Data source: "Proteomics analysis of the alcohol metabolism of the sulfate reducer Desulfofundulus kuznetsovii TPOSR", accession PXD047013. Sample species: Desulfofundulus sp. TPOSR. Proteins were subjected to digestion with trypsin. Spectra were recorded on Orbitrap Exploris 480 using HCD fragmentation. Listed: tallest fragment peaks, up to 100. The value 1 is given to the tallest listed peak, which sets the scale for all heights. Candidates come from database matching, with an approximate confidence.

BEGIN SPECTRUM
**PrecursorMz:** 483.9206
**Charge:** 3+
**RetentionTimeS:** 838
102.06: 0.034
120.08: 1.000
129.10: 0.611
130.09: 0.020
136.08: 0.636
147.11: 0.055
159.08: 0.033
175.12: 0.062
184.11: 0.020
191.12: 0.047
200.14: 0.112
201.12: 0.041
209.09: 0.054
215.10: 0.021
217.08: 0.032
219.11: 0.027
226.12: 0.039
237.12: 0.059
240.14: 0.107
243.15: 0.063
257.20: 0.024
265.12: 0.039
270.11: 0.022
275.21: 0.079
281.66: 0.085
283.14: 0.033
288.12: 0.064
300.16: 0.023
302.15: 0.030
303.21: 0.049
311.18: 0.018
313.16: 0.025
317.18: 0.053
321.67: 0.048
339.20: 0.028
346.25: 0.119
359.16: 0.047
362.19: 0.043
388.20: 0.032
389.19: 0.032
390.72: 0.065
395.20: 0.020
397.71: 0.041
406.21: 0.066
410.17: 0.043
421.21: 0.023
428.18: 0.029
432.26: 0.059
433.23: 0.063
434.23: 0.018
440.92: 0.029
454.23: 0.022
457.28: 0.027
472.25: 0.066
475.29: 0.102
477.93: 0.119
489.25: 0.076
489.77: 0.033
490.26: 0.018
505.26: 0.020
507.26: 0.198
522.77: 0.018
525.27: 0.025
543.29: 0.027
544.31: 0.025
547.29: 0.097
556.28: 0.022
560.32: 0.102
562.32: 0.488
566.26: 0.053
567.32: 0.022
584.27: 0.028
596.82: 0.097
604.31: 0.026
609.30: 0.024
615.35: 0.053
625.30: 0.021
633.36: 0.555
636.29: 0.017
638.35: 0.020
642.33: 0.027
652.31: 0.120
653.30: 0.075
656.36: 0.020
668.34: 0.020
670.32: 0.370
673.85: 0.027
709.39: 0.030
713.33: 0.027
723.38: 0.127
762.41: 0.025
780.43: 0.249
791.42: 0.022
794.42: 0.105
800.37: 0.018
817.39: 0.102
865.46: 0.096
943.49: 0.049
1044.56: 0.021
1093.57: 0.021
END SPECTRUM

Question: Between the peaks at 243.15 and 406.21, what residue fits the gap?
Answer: The gap amounts to 163.06; the matching residue is tyrosine (Y) at residue mass 163.06.

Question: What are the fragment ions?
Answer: E immonium = 102.06 | F immonium = 120.08 | y1-H2O+ = 129.10 | y1-NH3+ = 130.09 | Y immonium = 136.08 | y1+ = 147.11 | internal-AS = 159.08 | internal-FA-CO = 191.12 | internal-AK = 200.14 | internal-SE = 217.08 | internal-FA = 219.11 | b2-NH3+ = 226.12 | internal-YT-CO = 237.12 | b2+ = 243.15 | y2-H2O+ = 257.20 | internal-YT = 265.12 | internal-ASE-H2O = 270.11 | y2+ = 275.21 | y5++ = 281.66 | internal-ASE = 288.12 | y6++ = 317.18 | y3+ = 346.25 | internal-ASEA = 359.16 | b3-H2O+ = 388.20 | y7++ = 390.72 | b3+ = 406.21 | internal-YTY-H2O = 410.17 | internal-YTY = 428.18 | y4-H2O+ = 457.28 | y8++ = 472.25 | y4+ = 475.29 | b4-H2O+ = 489.25 | b4+ = 507.26 | y9++ = 522.77 | y5-H2O+ = 544.31 | internal-KYTY = 556.28 | y5+ = 562.32 | y10++ = 604.31 | y6-H2O+ = 615.35 | y6+ = 633.36 | a5+ = 642.33 | b5+ = 670.32 | y7-H2O+ = 762.41 | y7+ = 780.43 | b6+ = 817.39 | y8+ = 943.49

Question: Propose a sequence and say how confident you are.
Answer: NKYTYFASEAKK
How sure: 0.99
Alternatives: -
Looks chimeric with: EKVDIAAYQEKR (3+, m/z 483.93): y1+ = 175.12 | y2+ = 303.21 | y3+ = 432.26 | y4+ = 560.32 | b6+ = 656.36 | y5+ = 723.38 | y6+ = 794.42 | y7+ = 865.46 | y9+ = 1093.57